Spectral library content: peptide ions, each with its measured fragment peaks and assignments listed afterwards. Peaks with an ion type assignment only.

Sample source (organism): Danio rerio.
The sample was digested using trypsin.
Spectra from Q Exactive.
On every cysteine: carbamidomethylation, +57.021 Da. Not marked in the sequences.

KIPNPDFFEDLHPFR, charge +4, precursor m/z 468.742
mz=175.118, relInt=23, ann=y1; mz=242.186, relInt=10, ann=b2
mz=278.652, relInt=7, ann=y4++; mz=366.178, relInt=8, ann=DLH internal
mz=392.142, relInt=11, ann=FED internal; mz=402.212, relInt=10, ann=y3-NH3
mz=419.239, relInt=100, ann=y3; mz=424.182, relInt=11, ann=FFE internal
mz=436.255, relInt=13, ann=b4-NH3; mz=448.225, relInt=7, ann=y7-H2O++
mz=453.281, relInt=27, ann=b4; mz=556.299, relInt=30, ann=y4
mz=669.381, relInt=16, ann=y5; mz=784.410, relInt=17, ann=y6
mz=913.450, relInt=19, ann=y7; mz=1060.515, relInt=7, ann=y8
Confidence: 0.99

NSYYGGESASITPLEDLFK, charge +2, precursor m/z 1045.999
mz=174.087, relInt=7, ann=a2; mz=184.072, relInt=5, ann=b2-H2O
mz=202.082, relInt=23, ann=b2; mz=211.144, relInt=5, ann=PL internal
mz=278.114, relInt=5, ann=YGG internal; mz=294.181, relInt=12, ann=y2
mz=347.134, relInt=35, ann=b3-H2O; mz=365.145, relInt=80, ann=b3
mz=407.158, relInt=8, ann=YGGE internal; mz=407.265, relInt=9, ann=y3
mz=455.212, relInt=33, ann=PLED internal; mz=522.292, relInt=19, ann=y4
mz=568.297, relInt=6, ann=PLEDL internal; mz=651.335, relInt=8, ann=y5
mz=861.469, relInt=100, ann=y7; mz=962.521, relInt=38, ann=y8
mz=1162.630, relInt=23, ann=y10; mz=1163.639, relInt=23, ann=y10 13C
mz=1563.785, relInt=18, ann=y15; mz=1564.783, relInt=21, ann=y15 13C
Confidence: 0.99

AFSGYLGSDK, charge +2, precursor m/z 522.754
mz=84.081, relInt=8, ann=imm(K-NH3); mz=86.097, relInt=50, ann=imm(L/I)
mz=88.040, relInt=3, ann=imm(D); mz=120.081, relInt=100, ann=imm(F)
mz=129.102, relInt=17, ann=y1-H2O; mz=130.086, relInt=4, ann=y1-NH3
mz=136.076, relInt=33, ann=imm(Y); mz=143.118, relInt=23, ann=LG-CO internal
mz=147.113, relInt=9, ann=y1; mz=171.112, relInt=5, ann=LG internal
mz=191.117, relInt=50, ann=a2; mz=207.112, relInt=3, ann=FS-CO internal
mz=219.113, relInt=13, ann=b2; mz=235.107, relInt=3, ann=FS internal
mz=258.144, relInt=2, ann=LGS internal; mz=292.129, relInt=1, ann=FSG internal
mz=308.122, relInt=8, ann=SGY internal; mz=349.171, relInt=8, ann=y3
mz=388.180, relInt=2, ann=y4-H2O; mz=406.192, relInt=14, ann=y4
mz=519.277, relInt=8, ann=y5; mz=682.336, relInt=3, ann=y6
mz=739.363, relInt=6, ann=y7; mz=826.390, relInt=17, ann=y8
Confidence: 0.99

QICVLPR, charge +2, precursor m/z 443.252
mz=70.066, relInt=46, ann=imm(P); mz=72.081, relInt=31, ann=imm(V)
mz=84.045, relInt=10, ann=imm(Q-NH3); mz=86.097, relInt=100, ann=imm(L/I)
mz=101.071, relInt=14, ann=a1; mz=133.043, relInt=11, ann=imm(C(cam))
mz=158.093, relInt=3, ann=y1-NH3; mz=175.119, relInt=15, ann=y1
mz=214.154, relInt=9, ann=a2; mz=224.139, relInt=5, ann=b2-H2O
mz=242.150, relInt=3, ann=b2; mz=255.144, relInt=9, ann=y2-NH3
mz=272.171, relInt=15, ann=y2; mz=385.152, relInt=6, ann=b3-NH3
mz=385.254, relInt=8, ann=y3; mz=434.247, relInt=6, ann=prec-H2O++
mz=484.324, relInt=7, ann=y4; mz=644.353, relInt=13, ann=y5
Confidence: 0.98